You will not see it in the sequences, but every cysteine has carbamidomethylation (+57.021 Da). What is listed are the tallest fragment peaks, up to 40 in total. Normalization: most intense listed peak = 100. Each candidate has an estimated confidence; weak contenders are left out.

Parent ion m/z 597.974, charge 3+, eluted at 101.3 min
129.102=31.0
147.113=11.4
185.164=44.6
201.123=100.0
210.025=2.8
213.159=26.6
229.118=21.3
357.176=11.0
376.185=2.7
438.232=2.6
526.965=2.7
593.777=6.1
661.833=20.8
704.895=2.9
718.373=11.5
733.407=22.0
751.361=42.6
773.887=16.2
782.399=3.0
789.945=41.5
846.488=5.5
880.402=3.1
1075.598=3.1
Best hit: DLQLTVNKEPTDYQK [99%]
Chemical formula: C78H126N20O28 | Bond coverage: 7 of 14 | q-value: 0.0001 | Protein's organism: Pseudomonas putida | Order not shown by the fragments: D1-L2, T5-K8, P10-D12, Y13-Q14
Assignments:
129.102=31.0 <y1-H2O>
147.113=11.4 <y1>
185.164=44.6 <unknown>
201.123=100.0 <a2>
210.025=2.8 <unknown>
213.159=26.6 <unknown>
229.118=21.3 <b2>
357.176=11.0 <b3>
376.185=2.7 <y6++>
438.232=2.6 <y3>
526.965=2.7 <unknown>
593.777=6.1 <unknown>
661.833=20.8 <y11++>
704.895=2.9 <unknown>
718.373=11.5 <y12++>
733.407=22.0 <unknown>
751.361=42.6 <y6>
773.887=16.2 <y13-NH3++>
782.399=3.0 <y13++>
789.945=41.5 <unknown>
846.488=5.5 <unknown>
880.402=3.1 <y7>
1075.598=3.1 <unknown>

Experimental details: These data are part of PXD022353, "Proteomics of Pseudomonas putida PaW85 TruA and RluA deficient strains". The biological material was derived from Pseudomonas putida KT2440. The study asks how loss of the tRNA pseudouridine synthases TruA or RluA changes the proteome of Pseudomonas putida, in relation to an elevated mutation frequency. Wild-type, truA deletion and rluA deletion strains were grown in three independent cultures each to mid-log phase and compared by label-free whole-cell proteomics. Sample details: strain: PaW85 (KT2440 isogenic); material: whole cells; genotype: truA deletion; medium: M9 glucose + casamino acids; time: mid-log phase. Proteins were proteolysed with trypsin. Spectra were acquired on LTQ Orbitrap XL.